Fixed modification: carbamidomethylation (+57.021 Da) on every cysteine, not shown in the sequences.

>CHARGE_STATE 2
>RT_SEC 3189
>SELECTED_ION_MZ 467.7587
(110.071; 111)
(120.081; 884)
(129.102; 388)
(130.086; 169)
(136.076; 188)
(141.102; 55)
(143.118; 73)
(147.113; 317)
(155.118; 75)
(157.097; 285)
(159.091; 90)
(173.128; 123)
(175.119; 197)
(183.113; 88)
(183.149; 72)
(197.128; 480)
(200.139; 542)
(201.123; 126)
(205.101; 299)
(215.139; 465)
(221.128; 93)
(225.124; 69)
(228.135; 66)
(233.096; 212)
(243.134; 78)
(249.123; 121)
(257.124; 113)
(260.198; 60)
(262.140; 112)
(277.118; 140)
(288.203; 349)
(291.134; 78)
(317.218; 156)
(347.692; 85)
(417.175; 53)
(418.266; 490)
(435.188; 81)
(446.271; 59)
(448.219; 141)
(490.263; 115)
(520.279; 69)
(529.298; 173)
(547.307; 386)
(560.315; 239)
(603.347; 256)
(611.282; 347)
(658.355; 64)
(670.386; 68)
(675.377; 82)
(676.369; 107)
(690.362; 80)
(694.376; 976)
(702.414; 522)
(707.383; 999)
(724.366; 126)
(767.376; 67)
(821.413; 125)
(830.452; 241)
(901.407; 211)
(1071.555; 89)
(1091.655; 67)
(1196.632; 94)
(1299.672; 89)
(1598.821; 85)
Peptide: TMVISDIR
Reliability: fair, 75%
Next best: NIFNATVR, speculative, 15%
The fragments do not clearly separate these candidates.
Measured neutral mass: 933.503 Da
Identified fragments under the best match:
175.119	y1+
205.101	a2+
233.096	b2+
288.203	y2+
490.263	y4+
603.347	y5+
702.414	y6+

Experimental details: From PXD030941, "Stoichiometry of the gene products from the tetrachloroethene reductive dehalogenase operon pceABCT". enzyme=trypsin. Spectra from Orbitrap Exploris 480.